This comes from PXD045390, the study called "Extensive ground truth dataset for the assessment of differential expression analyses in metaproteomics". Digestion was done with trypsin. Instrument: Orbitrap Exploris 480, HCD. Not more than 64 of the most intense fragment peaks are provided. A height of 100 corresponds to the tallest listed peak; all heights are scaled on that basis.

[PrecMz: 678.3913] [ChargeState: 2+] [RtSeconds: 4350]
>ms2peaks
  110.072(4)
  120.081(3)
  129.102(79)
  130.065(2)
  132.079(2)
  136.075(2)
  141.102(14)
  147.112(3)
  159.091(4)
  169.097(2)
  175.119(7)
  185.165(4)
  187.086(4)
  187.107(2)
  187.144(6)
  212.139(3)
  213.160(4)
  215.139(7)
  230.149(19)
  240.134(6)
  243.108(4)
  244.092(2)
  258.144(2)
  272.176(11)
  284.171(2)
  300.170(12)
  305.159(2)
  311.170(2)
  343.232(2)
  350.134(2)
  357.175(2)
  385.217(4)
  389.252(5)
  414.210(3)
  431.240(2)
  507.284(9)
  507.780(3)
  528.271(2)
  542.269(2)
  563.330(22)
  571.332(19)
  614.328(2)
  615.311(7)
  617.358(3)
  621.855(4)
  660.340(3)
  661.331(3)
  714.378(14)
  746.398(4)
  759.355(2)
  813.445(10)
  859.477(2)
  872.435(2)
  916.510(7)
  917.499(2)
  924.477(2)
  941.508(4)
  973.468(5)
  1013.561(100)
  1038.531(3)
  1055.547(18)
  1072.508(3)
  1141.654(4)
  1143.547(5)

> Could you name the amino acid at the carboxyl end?
Arginine (R).

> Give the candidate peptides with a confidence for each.
ITKPGLELDLTR (probable)

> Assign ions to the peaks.
ion	m/z
y9	1013.561
y10^2	571.332
y9^2	507.284
y1	175.119
b2	215.139
y8	916.510
a2	187.144
y3	389.252
y11^2	621.855
y6	746.398
y10	1141.654
y5	617.358
b3	343.232
y7	859.477